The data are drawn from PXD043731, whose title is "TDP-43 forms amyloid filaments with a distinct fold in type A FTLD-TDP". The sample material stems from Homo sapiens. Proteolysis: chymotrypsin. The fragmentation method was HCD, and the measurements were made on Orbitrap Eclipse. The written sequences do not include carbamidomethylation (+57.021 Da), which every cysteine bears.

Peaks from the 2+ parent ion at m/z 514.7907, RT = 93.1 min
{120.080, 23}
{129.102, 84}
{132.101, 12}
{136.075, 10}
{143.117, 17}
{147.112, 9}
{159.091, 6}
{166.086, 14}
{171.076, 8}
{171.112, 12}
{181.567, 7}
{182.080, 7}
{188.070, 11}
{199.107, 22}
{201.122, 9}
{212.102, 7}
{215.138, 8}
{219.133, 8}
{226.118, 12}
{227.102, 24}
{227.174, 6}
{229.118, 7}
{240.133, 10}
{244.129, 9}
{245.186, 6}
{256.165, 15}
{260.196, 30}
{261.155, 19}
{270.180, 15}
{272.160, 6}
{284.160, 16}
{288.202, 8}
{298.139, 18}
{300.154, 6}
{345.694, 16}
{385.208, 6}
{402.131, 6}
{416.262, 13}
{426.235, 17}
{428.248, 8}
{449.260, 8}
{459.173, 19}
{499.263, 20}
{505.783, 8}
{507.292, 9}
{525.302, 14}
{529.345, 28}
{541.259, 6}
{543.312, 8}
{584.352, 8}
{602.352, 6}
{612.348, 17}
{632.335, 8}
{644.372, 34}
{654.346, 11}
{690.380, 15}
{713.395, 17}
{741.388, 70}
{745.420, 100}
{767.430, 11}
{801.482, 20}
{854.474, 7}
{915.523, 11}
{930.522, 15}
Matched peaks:
y1	132.101
b2	171.076
a3	256.165
GLT internal	272.160
b3	284.160
y2	288.202
b4	385.208
y3	416.262
y8-H2O^2+	449.260
prec-H2O^2+	505.783
y4	529.345
y5	644.372
y6	745.420
y8	915.523
Matches: {"(+42.01)-AGLTDLQRL": "99%"}
Modified residues: acetylation on the N-terminus
Elemental formula: C44H77N13O15
Calculated monoisotopic mass: 1027.5662 Da
Share of listed intensity explained: 27%
Cleavages seen: 8 of 8